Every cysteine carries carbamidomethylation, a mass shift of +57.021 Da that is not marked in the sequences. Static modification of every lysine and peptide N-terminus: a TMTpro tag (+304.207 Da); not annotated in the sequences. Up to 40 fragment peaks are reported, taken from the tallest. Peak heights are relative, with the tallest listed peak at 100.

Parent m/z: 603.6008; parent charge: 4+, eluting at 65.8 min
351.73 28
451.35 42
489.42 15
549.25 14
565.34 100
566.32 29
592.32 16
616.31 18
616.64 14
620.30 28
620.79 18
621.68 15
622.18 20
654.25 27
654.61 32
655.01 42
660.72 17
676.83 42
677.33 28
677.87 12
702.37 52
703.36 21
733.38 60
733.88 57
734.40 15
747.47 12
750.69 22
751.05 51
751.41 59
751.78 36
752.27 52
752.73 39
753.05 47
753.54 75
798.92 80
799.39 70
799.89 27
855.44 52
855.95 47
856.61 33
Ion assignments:
mz,ion
451.35,y1
565.34,y2
702.37,y3
351.73,y3++
549.25,b2
620.30,b5++
676.83,b6++
733.38,b7++
798.92,b8++
855.44,b9++
616.64,b10+++
566.32,y2 iso1
703.36,y3 iso1
Top candidate: EDKEEILMLHNK
Reliability: almost certain
Other possibilities: nothing close
Formula: C88[13C]21H182N20[15N]6O31S
Theoretical neutral mass: 2410.3712 Da
Mass error: +1.2 ppm
Explained intensity: 38%
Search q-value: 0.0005

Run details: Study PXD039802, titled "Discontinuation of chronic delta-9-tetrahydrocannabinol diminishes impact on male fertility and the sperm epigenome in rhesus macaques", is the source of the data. The sample analysed here came from Macaca mulatta. Sample details: run type: fraction series; material: seminal fluid; mixed conditions: pre-THC, moderate THC, heavy THC and post-discontinuation samples plus pooled reference. Digestion was done with trypsin. Source instrument: Orbitrap Fusion. Expect fragment mass errors of up to 0.5 m/z.